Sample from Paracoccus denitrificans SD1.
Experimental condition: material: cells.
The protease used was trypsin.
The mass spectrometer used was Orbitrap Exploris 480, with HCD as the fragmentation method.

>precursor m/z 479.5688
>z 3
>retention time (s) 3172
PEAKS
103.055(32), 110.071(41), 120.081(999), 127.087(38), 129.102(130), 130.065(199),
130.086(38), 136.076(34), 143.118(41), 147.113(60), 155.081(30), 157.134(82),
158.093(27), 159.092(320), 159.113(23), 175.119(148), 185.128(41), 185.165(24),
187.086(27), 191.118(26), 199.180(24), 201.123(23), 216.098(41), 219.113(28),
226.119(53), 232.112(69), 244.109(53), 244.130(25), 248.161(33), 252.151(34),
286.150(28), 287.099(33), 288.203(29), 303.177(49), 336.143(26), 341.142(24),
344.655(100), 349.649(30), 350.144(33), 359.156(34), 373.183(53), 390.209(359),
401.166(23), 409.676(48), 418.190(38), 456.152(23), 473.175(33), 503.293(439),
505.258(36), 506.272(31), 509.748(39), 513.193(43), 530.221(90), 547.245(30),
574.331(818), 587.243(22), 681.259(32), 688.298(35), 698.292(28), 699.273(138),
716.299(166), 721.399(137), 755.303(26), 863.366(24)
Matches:
1. DKDGNWFALSQR (prob. 98%)
Modified residues: none | Molecular formula: C63H93N19O20 | Share of listed intensity explained: 75% | Bond coverage: 9 of 11 | Order taken from the database: D1-K2, G4-N5
Ion assignments:
  120.081 immonium F
  157.134 internal-AL-CO
  158.093 y1-NH3
  159.092 immonium W
  175.119 y1
  185.128 internal-AL
  191.118 internal-FA-CO
  201.123 internal-LS
  216.098 internal-SQ
  219.113 internal-FA
  226.119 b2-H2O
  244.130 b2
  252.151 y4(2+)
  286.150 y2-NH3
  287.099 internal-DGN
  303.177 y2
  341.142 b3-H2O
  349.649 b6-H2O(2+)
  350.144 b6-NH3(2+)
  359.156 b3
  373.183 y3-NH3
  390.209 y3
  473.175 internal-DGNW
  503.293 y4
  513.193 b5-NH3
  530.221 b5
  574.331 y5
  698.292 b6-H2O
  699.273 b6-NH3
  716.299 b6
  721.399 y6
  863.366 b7